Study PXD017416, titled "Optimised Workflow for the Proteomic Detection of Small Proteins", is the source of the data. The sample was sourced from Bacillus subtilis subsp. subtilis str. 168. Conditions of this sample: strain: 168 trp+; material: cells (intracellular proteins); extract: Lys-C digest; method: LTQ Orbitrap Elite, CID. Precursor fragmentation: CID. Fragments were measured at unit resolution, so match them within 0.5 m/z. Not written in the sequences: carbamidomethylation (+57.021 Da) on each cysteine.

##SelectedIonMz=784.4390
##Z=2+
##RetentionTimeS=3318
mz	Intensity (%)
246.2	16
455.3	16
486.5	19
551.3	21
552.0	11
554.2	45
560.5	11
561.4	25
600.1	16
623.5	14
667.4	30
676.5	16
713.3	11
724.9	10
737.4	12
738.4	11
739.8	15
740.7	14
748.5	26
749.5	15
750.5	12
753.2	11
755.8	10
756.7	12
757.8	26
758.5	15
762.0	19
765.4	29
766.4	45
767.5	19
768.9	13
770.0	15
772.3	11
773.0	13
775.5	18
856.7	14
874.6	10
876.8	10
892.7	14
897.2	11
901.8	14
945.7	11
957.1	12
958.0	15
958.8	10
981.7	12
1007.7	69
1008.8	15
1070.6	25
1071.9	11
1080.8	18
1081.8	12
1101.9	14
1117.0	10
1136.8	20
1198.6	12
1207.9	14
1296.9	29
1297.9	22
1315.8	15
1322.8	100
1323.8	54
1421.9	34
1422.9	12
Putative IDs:
1. (+26)-IIVDRLGVDEADVK [85%]
2. anything else [15%]
Monoisotopic mass: 1566.8617 Da | Mass error: +1.1 ppm | Intensity explained: 38% | Cleavages seen: 9 of 13 | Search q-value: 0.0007 | Protein's organism: Bacillus subtilis | Measured neutral mass: 1566.863 Da | Stretches of unproven order: I1-I2, V3-R5, L6-G7
Assigned peaks: 246.2 (y2), 561.4 (y5), 676.5 (y6), 775.5 (y7), 945.7 (y9), 1315.8 (y12), 623.5 (b5), 892.7 (b8), 1007.7 (b9), 1136.8 (b10), 1207.9 (b11), 1322.8 (b12), 1421.9 (b13), 758.5 (y7-NH3), 874.6 (b8-H2O), 1008.8 (b9 iso1), 1323.8 (b12 iso1), 1422.9 (b13 iso1)